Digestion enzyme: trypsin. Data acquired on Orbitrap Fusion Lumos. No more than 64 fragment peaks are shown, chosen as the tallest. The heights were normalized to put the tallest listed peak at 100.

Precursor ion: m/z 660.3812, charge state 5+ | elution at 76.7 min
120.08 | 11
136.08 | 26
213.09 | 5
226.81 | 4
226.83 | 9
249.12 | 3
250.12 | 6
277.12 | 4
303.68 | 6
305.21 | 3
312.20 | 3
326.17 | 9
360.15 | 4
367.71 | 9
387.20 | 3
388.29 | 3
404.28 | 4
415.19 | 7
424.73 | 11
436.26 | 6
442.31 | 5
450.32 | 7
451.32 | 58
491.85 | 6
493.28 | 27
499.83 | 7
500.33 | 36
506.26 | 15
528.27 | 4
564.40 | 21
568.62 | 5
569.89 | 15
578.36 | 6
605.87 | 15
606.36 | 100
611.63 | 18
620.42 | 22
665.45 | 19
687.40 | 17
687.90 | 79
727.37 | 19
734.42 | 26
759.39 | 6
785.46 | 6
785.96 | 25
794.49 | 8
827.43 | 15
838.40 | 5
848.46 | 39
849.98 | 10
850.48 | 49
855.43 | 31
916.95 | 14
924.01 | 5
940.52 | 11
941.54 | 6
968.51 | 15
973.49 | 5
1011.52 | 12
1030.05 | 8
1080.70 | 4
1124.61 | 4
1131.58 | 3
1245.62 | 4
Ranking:
  [TMTpro]-AMVVDQFREHEGEIITGVVK[TMTpro]K[TMTpro] 98%
PTMs: a TMTpro tag on the N-terminus, a TMTpro tag on K20 and a TMTpro tag on K21; Chemical formula: C129[13C]21H248N32[15N]6O41S; Calculated monoisotopic mass: 3296.8737 Da; Share of listed intensity explained: 29%; Backbone bonds with an ion: 10 of 20; Observed mass: 3296.870 Da
Fragment assignments:
120.08 | 11 "imm F"
136.08 | 26 "?"
213.09 | 5 "?"
226.81 | 4 "?"
226.83 | 9 "?"
249.12 | 3 "?"
250.12 | 6 "?"
277.12 | 4 "?"
303.68 | 6 "?"
305.21 | 3 "intact tag"
312.20 | 3 "?"
326.17 | 9 "?"
360.15 | 4 "?"
367.71 | 9 "?"
387.20 | 3 "?"
388.29 | 3 "?"
404.28 | 4 "?"
415.19 | 7 "?"
424.73 | 11 "?"
436.26 | 6 "?"
442.31 | 5 "y2++"
450.32 | 7 "?"
451.32 | 58 "y1+"
491.85 | 6 "y3++"
493.28 | 27 "?"
499.83 | 7 "?"
500.33 | 36 "?"
506.26 | 15 "?"
528.27 | 4 "?"
564.40 | 21 "?"
568.62 | 5 "b12+++"
569.89 | 15 "y5++"
578.36 | 6 "a3+"
605.87 | 15 "?"
606.36 | 100 "b3+"
611.63 | 18 "b13+++"
620.42 | 22 "y6++"
665.45 | 19 "?"
687.40 | 17 "?"
687.90 | 79 "?"
727.37 | 19 "?"
734.42 | 26 "?"
759.39 | 6 "b10++"
785.46 | 6 "?"
785.96 | 25 "?"
794.49 | 8 "?"
827.43 | 15 "?"
838.40 | 5 "?"
848.46 | 39 "?"
849.98 | 10 "?"
850.48 | 49 "?"
855.43 | 31 "?"
916.95 | 14 "b13++"
924.01 | 5 "?"
940.52 | 11 "?"
941.54 | 6 "?"
968.51 | 15 "?"
973.49 | 5 "b14++"
1011.52 | 12 "?"
1030.05 | 8 "?"
1080.70 | 4 "?"
1124.61 | 4 "?"
1131.58 | 3 "?"
1245.62 | 4 "?"